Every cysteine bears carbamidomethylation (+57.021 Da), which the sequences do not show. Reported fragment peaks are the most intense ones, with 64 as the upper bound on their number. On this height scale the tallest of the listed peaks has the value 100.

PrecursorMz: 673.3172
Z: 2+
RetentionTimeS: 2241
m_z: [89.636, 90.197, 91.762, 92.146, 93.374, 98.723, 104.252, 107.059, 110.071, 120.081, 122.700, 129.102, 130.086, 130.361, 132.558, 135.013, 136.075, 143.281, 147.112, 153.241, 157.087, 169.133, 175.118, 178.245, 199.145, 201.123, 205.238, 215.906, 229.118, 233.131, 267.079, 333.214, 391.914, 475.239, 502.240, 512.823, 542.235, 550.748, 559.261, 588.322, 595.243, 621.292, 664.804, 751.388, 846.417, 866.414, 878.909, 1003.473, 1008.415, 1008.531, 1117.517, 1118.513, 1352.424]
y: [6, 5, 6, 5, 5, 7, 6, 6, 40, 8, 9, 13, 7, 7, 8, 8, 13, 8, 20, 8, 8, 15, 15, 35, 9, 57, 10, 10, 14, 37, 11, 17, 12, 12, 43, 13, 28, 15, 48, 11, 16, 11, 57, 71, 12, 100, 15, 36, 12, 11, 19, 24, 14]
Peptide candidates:
#1 DINHDYLNWR - 99%
Molecular formula: C60H84N18O18; Theoretical neutral mass: 1344.6211 Da; Mass error: -0.9 ppm; Share of listed intensity explained: 58%; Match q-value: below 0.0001; Precursor neutral mass: 1344.620 Da; Order taken from the database: D1-I2, N8-W9
Ion assignments: {"imm H": 110.071, "imm Y": 136.075, "y1": 175.118, "a2": 201.123, "b2": 229.118, "y3": 475.239, "y7++": 502.240, "y8-NH3++": 550.748, "y8++": 559.261, "y4": 588.322, "b5": 595.243, "prec-NH3++": 664.804, "y5": 751.388, "y6": 866.414, "y7": 1003.473, "y8": 1117.517, "y8 M+1": 1118.513}

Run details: Source species: Prevotella intermedia ATCC 25611 = DSM 20706. Experimental condition: strain: ATCC 25611. The proteins had been digested by trypsin. Instrument for these spectra: Orbitrap Fusion Lumos.